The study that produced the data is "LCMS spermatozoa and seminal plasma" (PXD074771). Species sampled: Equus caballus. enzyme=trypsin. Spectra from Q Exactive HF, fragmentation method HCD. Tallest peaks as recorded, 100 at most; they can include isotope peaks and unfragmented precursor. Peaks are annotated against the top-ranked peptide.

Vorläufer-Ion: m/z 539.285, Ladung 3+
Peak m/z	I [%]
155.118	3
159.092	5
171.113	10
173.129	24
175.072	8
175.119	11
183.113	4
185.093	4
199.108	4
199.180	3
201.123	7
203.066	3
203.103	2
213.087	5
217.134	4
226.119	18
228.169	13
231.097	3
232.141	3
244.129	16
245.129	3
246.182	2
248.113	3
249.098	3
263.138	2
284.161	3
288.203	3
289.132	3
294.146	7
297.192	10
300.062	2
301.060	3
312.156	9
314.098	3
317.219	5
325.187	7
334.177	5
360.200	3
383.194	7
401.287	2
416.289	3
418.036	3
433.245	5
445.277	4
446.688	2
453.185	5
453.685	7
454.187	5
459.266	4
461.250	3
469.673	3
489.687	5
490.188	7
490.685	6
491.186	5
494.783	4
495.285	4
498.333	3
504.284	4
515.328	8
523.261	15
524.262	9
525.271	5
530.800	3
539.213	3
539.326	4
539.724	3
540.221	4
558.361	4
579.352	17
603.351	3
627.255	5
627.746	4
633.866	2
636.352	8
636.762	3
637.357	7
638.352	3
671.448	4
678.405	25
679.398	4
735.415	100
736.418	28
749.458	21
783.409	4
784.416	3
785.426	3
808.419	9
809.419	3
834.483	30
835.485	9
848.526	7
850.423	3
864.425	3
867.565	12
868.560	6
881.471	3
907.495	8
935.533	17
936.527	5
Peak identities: y4 445.277; y5 +I 558.361; y6 +I 671.448; y8 +PV 867.565; y9^2+ +K 498.333; b2 +DS 203.066; y11-H2O^2+ 633.866; b3-H2O 314.098; a2 175.072; p^2+ 808.419
Top candidate: DSEEC[Carbamidomethyl]KPVIINALK
Reliability: good
Formula: C69H118N18O24S
Calculated mass: 1614.8287 Da
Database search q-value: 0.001
Protein match: Kelch-like protein 10 (KLHL10, A0A9L0SW54)
Protein positions: 251-264
Observed mass: 1614.833 Da
Order not shown by the fragments: D1-S2, E3-C5, P7-V8, N11-K14
Likely also present: AATVGYNILR (2+), giving y1 175.119; b3 244.129; y2 288.203; y3 401.287; y4 515.328; y6 735.415; y7 834.483; y8 935.533